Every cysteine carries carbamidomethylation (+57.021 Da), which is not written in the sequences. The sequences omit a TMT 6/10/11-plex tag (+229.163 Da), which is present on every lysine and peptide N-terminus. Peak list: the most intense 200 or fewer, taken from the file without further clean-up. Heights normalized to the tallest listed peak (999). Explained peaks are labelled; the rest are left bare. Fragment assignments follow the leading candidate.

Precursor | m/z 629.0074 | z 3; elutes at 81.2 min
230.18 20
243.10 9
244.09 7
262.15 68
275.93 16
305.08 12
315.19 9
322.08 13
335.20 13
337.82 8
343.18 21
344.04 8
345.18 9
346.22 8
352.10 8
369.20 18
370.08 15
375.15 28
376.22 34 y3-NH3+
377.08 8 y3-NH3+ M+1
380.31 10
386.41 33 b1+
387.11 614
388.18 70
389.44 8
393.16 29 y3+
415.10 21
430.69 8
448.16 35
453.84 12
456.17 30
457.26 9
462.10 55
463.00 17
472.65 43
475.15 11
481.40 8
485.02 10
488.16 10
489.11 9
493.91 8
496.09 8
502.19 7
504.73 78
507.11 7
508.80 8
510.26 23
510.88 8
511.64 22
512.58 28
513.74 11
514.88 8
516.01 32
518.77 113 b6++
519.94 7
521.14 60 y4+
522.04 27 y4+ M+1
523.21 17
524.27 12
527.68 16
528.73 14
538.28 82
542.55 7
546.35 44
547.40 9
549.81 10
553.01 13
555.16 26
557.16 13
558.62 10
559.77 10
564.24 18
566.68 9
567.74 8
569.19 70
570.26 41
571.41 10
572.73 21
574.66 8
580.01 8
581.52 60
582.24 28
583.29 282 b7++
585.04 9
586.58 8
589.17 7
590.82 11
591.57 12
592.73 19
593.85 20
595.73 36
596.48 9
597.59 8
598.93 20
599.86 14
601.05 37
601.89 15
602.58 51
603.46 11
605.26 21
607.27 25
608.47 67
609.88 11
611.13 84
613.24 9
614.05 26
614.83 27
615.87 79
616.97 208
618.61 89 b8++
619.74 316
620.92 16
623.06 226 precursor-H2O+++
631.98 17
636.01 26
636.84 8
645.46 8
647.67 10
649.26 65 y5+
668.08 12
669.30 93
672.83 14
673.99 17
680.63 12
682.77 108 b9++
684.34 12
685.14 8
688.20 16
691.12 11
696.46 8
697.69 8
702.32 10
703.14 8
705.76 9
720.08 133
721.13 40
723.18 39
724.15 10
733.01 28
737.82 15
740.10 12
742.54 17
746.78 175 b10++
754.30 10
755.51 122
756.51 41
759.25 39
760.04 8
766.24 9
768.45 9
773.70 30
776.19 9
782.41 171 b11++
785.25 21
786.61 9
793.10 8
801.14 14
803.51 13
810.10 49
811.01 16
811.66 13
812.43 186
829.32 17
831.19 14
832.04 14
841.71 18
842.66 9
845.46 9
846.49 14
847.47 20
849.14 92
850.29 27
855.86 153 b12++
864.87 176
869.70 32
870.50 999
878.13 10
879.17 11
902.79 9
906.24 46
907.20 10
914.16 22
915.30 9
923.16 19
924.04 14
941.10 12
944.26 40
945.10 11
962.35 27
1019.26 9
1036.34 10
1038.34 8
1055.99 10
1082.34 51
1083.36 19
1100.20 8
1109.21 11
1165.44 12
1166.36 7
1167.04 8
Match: RWFGFLEAQQAFR, confident, 99%
Cleavages seen: 8 of 12; Taxon: Mus musculus

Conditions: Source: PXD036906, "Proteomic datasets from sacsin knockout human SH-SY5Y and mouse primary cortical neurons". The biological material was derived from Mus musculus. Protease for the digest: trypsin. Ions fragmented via CID. Fragments were measured at unit resolution, so match them within 0.5 m/z.